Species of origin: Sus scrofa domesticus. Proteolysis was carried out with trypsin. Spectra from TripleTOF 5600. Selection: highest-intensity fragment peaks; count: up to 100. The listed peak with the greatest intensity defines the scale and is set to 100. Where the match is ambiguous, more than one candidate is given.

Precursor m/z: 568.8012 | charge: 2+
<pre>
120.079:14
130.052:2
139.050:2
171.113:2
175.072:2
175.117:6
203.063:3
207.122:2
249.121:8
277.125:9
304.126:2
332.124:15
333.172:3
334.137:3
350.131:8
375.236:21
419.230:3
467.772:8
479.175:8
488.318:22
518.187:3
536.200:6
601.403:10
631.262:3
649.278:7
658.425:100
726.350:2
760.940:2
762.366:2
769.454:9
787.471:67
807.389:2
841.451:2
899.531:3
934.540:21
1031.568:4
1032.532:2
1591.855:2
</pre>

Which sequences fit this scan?
- DSFEGLLSLR: almost certain

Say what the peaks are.
658.425 is y6, 787.471 is y7, 488.318 is y4, 934.540 is y8, 375.236 is y3, 332.124 is b3-H2O, 120.079 is F immonium, 601.403 is y5, 769.454 is y7-H2O, 350.131 is b3, 467.772 is y8²⁺, 479.175 is b4, 649.278 is b6, 536.200 is b5, 175.117 is y1, 203.063 is b2, 334.137 is FEG internal, 518.187 is b5-H2O, 631.262 is b6-H2O, 171.113 is GL internal, 175.072 is a2, 762.366 is b7

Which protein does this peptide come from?
Leucine-rich repeat-containing protein 37A (A0A480VF63), residues 1244 to 1253 (shared; other genes: 8).

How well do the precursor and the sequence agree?
By calculation the m/z is 568.8009, which means an error of +0.4 ppm.

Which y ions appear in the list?
y1, y3, y4, y5, y6, y7 and y8.